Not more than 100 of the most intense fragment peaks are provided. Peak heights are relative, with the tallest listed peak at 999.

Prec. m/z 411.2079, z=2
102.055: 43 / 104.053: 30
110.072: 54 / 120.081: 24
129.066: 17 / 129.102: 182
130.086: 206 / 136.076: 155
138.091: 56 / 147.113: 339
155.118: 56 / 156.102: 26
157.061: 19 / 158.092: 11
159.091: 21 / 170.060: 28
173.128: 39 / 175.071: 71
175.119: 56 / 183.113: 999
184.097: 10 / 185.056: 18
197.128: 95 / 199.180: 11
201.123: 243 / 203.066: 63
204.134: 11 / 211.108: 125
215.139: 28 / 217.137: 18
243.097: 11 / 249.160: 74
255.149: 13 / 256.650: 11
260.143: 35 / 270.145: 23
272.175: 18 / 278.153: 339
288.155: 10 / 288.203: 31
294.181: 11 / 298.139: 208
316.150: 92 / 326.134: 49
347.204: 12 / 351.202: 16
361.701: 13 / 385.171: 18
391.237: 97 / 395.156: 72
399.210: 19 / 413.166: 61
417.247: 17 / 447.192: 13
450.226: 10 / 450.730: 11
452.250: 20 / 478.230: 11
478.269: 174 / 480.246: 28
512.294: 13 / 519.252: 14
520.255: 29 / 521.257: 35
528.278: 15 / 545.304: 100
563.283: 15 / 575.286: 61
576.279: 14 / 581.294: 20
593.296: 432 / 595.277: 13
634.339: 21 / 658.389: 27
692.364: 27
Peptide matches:
  EVDSIMK | 80%
  EVDSLMK | 15%
Neutral mass: 820.401 Da
Matched peaks, taking the likeliest candidate: {"y1+": 147.113, "y2+": 278.153, "y3+": 391.237, "y4+": 478.269, "y5+": 593.296, "y6+": 692.364, "y1-H2O+": 129.102, "y1-NH3+": 130.086, "y2-H2O+": 260.143, "y5-H2O+": 575.286, "b2-H2O+": 211.108, "b3-H2O+": 326.134, "b4-H2O+": 413.166, "a1+": 102.055, "a2+": 201.123, "a3+": 316.150, "internal DS-CO": 175.071, "internal DS-H2O": 185.056, "internal DS": 203.066, "internal DSIM": 447.192, "immonium M": 104.053}

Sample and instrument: Sample conditions: organism: Arabidopsis thaliana; strain: Col-0; material: purified chloroplasts from rosette leaves; time: about 9 weeks after sowing; medium: potting mix, short day (10 h light); extract: PreOmics iST lysis, S-trap tryptic digest. The proteins were cleaved with trypsin. The instrument was Q Exactive HF, and the fragmentation method was HCD.